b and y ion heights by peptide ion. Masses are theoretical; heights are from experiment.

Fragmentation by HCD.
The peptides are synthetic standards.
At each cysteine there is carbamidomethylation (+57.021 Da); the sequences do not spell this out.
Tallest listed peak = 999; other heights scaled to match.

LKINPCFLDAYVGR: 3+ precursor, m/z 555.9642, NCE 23
1. {175.119, 135} [y1]
2. {232.140, 170} [y2]
3. {242.186, 136} [b2]
4. {247.640, 71} [y4^2+]
5. {331.209, 235} [y3]
6. {355.270, 67} [b3]
7. {363.702, 100} [b6^2+]
8. {397.214, 82} [y7^2+]
9. {437.236, 190} [b7^2+]
10. {469.313, 200} [b4]
11. {493.778, 68} [b8^2+]
12. {494.272, 607} [y4]
13. {551.292, 391} [b9^2+]
14. {565.309, 501} [y5]
15. {599.290, 450} [y10^2+]
16. {680.336, 999} [y6]
17. {726.397, 241} [b6]
18. {793.420, 248} [y7]
19. {873.465, 297} [b7]
20. {940.489, 128} [y8]

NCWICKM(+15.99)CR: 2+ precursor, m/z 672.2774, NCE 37
1. {175.119, 213} [y1]
2. {275.081, 999} [b2]
3. {335.150, 180} [y2]
4. {385.659, 115} [y5^2+]
5. {442.201, 60} [y6^2+]
6. {461.160, 413} [b3]
7. {482.185, 103} [y3]
8. {535.241, 66} [y7^2+]
9. {610.280, 109} [y4]
10. {770.311, 480} [y5]
11. {883.395, 393} [y6]
12. {1069.474, 166} [y7]

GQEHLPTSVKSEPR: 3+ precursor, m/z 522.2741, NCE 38
1. {175.119, 125} [y1]
2. {186.087, 188} [b2]
3. {272.172, 999} [y2]
4. {308.674, 78} [y5^2+]
5. {315.130, 19} [b3]
6. {331.666, 5} [b6^2+]
7. {358.208, 21} [y6^2+]
8. {382.190, 5} [b7^2+]
9. {401.214, 43} [y3]
10. {401.725, 43} [y7^2+]
11. {425.706, 5} [b8^2+]
12. {452.189, 163} [b4]
13. {452.248, 33} [y8^2+]
14. {488.246, 622} [y4]
15. {500.775, 189} [y9^2+]
16. {539.288, 8} [b10^2+]
17. {557.317, 73} [y10^2+]
18. {565.273, 355} [b5]
19. {582.804, 8} [b11^2+]
20. {616.341, 462} [y5]
21. {625.846, 12} [y11^2+]
22. {647.325, 12} [b12^2+]
23. {662.326, 8} [b6]
24. {690.367, 8} [y12^2+]
25. {715.410, 88} [y6]
26. {763.373, 17} [b7]
27. {802.442, 111} [y7]
28. {850.405, 41} [b8]
29. {903.489, 68} [y8]
30. {949.474, 18} [b9]
31. {1000.542, 296} [y9]
32. {1113.626, 29} [y10]

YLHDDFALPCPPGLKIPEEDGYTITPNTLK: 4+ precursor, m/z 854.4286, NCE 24
1. {147.113, 78} [y1]
2. {260.197, 29} [y2]
3. {414.214, 32} [b3]
4. {444.263, 93} [y8^2+]
5. {488.232, 78} [b8^2+]
6. {525.795, 32} [y9^2+]
7. {536.759, 55} [b9^2+]
8. {572.340, 351} [y5]
9. {616.774, 71} [b10^2+]
10. {673.388, 442} [y6]
11. {728.391, 471} [y20^3+]
12. {786.472, 293} [y7]
13. {789.388, 300} [y14^2+]
14. {814.086, 574} [y22^3+]
15. {843.398, 83} [b22^3+]
16. {845.930, 264} [y15^2+]
17. {862.373, 348} [b7]
18. {875.460, 75} [y24^3+]
19. {877.081, 51} [b23^3+]
20. {887.520, 351} [y8]
21. {919.469, 86} [b16^2+]
22. {948.458, 65} [b25^3+]
23. {975.457, 999} [b8]
24. {1043.557, 162} [y19^2+]
25. {1092.083, 677} [y20^2+]
26. {1097.038, 63} [b19^2+]
27. {1154.551, 55} [b20^2+]
28. {1172.099, 67} [y21^2+]
29. {1183.062, 115} [b21^2+]
30. {1220.625, 113} [y22^2+]
31. {1232.541, 225} [b10]

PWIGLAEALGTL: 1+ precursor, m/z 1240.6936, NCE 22
1. {284.139, 22} [b2]
2. {397.223, 54} [b3]
3. {454.245, 40} [b4]
4. {567.329, 138} [b5]
5. {603.335, 14} [y6]
6. {638.366, 215} [b6]
7. {674.372, 46} [y7]
8. {767.409, 354} [b7]
9. {787.456, 20} [y8]
10. {838.446, 662} [b8]
11. {844.477, 100} [y9]
12. {951.530, 999} [b9]
13. {957.562, 95} [y10]
14. {1008.551, 333} [b10]
15. {1109.599, 607} [b11]
16. {1143.641, 11} [y11]